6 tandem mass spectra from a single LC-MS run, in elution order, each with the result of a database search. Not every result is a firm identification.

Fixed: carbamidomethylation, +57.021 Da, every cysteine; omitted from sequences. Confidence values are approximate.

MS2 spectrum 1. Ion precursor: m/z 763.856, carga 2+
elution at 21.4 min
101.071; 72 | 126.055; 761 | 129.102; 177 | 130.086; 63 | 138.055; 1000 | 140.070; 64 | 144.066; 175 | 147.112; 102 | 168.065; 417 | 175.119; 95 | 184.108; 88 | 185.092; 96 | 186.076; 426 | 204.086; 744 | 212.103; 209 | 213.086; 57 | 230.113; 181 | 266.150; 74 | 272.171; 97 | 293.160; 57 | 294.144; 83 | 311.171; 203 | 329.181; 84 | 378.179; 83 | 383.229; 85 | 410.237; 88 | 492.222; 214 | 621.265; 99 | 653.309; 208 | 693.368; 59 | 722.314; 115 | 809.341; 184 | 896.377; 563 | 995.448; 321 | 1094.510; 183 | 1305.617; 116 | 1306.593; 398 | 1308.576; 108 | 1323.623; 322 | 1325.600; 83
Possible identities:
* QTVVSSTENCAK + O-linked sugar of composition HexNAc1 (+203.079 Da) (site open) (confidence 0.90)
Measured neutral mass: 1525.697 Da
Assigned peaks:
101.071	a1
129.102	y1-18
130.086	y1-17
138.055	HexNAc fragment
144.066	HexNAc fragment
147.112	y1
168.065	HexNAc-2H2O
186.076	HexNAc-H2O
204.086	HexNAc
212.103	b2-18
213.086	b2-17
230.113	b2
311.171	b3-18
329.181	b3
378.179	y3
410.237	b4-18
492.222	y4
621.265	y5
722.314	y6
809.341	y7
896.377	y8
995.448	y9
1094.510	y10
1323.623	Y0

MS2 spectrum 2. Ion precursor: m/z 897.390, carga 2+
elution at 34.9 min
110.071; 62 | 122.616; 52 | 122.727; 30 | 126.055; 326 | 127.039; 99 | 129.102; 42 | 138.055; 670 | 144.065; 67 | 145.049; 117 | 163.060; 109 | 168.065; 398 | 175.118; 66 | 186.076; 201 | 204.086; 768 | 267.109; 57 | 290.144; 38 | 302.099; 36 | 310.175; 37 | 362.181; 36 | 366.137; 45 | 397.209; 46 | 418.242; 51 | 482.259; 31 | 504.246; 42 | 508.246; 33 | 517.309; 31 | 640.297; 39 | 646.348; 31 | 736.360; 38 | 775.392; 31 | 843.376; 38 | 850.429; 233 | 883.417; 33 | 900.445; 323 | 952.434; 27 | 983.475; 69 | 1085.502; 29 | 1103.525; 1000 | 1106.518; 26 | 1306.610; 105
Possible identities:
* FLN[+892.3172]ESYK at M+1 (confidence 0.90)
Matched intensity: 70%
Cleavages seen: 3 of 6
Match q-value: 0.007
Measured neutral mass: 1792.765 Da (M+1 peak)
Stretches of unproven order: F1-L2, N3-E4, Y6-K7
Assigned peaks:
129.102	y1-18
138.055	HexNAc fragment
144.065	HexNAc fragment
168.065	HexNAc-2H2O
186.076	HexNAc-H2O
204.086	HexNAc
310.175	y2
366.137	HexHexNAc
397.209	y3
504.246	b4
508.246	y4-18
640.297	y5
736.360	y6-17
900.445	Y0
1103.525	Y1
1306.610	Y2

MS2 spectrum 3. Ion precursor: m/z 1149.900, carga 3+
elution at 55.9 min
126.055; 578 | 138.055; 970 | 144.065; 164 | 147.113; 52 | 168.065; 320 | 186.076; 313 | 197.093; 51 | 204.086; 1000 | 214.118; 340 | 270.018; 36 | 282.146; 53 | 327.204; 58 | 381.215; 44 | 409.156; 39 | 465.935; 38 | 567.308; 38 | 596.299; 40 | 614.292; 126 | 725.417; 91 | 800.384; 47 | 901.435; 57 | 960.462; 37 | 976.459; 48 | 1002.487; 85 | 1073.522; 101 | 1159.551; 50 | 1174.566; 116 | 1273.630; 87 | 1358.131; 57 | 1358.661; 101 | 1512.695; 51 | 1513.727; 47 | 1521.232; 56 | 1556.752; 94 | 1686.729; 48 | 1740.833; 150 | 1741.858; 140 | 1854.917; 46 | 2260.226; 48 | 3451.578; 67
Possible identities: no confident match
Measured neutral mass: 3446.678 Da

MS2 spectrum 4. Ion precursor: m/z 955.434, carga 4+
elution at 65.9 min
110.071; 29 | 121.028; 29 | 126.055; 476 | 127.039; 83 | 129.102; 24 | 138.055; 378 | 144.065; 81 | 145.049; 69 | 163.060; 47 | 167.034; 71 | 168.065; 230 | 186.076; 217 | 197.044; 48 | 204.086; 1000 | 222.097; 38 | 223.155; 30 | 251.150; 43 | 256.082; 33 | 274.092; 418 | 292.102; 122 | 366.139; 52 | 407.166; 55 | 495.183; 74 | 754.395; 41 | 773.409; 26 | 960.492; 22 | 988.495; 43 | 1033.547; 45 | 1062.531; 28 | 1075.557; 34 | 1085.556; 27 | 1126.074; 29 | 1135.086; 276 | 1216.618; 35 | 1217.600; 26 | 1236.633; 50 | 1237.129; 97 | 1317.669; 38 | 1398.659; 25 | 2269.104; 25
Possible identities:
* VPVSHSFPHPLYN[+1751.6242]MSLLK at M+1 (confidence 0.90)
Matched intensity: 71%
Cleavages seen: 4 of 17
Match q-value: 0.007
Measured neutral mass: 3817.707 Da (M+1 peak)
Stretches of unproven order: V1-F7, P8-H9, L11-L17
Assigned peaks:
110.071	imm(H)
129.102	y1-18
138.055	HexNAc fragment
144.065	HexNAc fragment
168.065	HexNAc-2H2O
186.076	HexNAc-H2O
204.086	HexNAc
274.092	NeuAc-H2O
292.102	NeuAc
366.139	HexHexNAc
754.395	b7
960.492	b17^2
988.495	b9
1033.547	Y0^2
1085.556	b10
1135.086	Y1^2
1236.633	Y2^2
1237.129	Y2^2 iso1
1317.669	Y3^2
1398.659	Y4^2

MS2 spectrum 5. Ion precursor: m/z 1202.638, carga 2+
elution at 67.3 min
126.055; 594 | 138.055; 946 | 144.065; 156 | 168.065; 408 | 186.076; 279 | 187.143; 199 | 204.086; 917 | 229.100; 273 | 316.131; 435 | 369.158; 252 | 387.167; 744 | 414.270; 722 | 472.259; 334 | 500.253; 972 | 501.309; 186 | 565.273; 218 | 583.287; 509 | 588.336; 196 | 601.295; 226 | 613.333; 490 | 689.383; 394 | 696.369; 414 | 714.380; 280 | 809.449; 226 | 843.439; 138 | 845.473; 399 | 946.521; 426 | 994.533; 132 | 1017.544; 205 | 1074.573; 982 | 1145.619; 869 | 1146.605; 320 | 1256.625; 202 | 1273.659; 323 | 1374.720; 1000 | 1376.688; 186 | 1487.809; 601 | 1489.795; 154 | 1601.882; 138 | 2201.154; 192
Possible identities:
* TIPMSAIITQAGATGVTSSPGIK, carrying O-linked sugar of composition HexNAc1 (+203.079 Da) at an undetermined site (confidence 0.90)
Measured neutral mass: 2403.261 Da
Assigned peaks:
138.055	HexNAc fragment
144.065	HexNAc fragment
168.065	HexNAc-2H2O
186.076	HexNAc-H2O
187.143	a2
204.086	HexNAc
229.100	int(PM)
316.131	int(PMS)
387.167	int(PMSA)
414.270	y4
500.253	int(PMSAI)
501.309	y5
583.287	b6-18
588.336	y6
601.295	b6
613.333	int(PMSAII)
689.383	y7
696.369	b7-18
714.380	b7
809.449	b8-18
845.473	y9
946.521	y10
1017.544	y11
1074.573	y12
1145.619	y13
1256.625	y14-17
1273.659	y14
1374.720	y15
1487.809	y16
2201.154	Y0

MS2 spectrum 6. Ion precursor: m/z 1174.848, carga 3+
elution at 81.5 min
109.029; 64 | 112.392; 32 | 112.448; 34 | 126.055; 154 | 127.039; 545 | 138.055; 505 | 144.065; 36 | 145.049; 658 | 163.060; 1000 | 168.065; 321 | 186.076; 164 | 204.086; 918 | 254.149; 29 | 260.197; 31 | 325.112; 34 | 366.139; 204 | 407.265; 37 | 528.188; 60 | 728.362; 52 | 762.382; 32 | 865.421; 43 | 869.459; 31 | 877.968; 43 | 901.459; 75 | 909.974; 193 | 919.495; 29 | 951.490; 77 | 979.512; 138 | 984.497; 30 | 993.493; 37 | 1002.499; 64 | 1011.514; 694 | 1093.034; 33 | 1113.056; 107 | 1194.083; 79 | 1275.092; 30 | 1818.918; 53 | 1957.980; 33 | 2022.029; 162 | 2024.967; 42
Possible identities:
* LSALDNLLN[+1702.5813]HSSM[+15.9949]FLK at M+1 (confidence 0.90)
Matched intensity: 54%
Cleavages seen: 4 of 15
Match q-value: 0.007
Measured neutral mass: 3521.522 Da (M+1 peak)
Stretches of unproven order: L1-N9, S11-M13, L15-K16
Assigned peaks:
138.055	HexNAc fragment
144.065	HexNAc fragment
168.065	HexNAc-2H2O
186.076	HexNAc-H2O
204.086	HexNAc
254.149	b3-18
260.197	y2
366.139	HexHexNAc
407.265	y3
528.188	Hex2HexNAc
728.362	y6
865.421	y7
909.974	Y0^2
1011.514	Y1^2
1113.056	Y2^2
1194.083	Y3^2
1275.092	Y4^2
1818.918	Y0
2022.029	Y1

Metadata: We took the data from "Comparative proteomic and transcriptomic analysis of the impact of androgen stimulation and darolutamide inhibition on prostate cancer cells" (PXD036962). The sample analysed here came from Homo sapiens. Experimental condition: strain: VCaP; material: prostate cancer cell line. Protease used: trypsin. Note that the data were acquired on Q Exactive Plus with HCD fragmentation.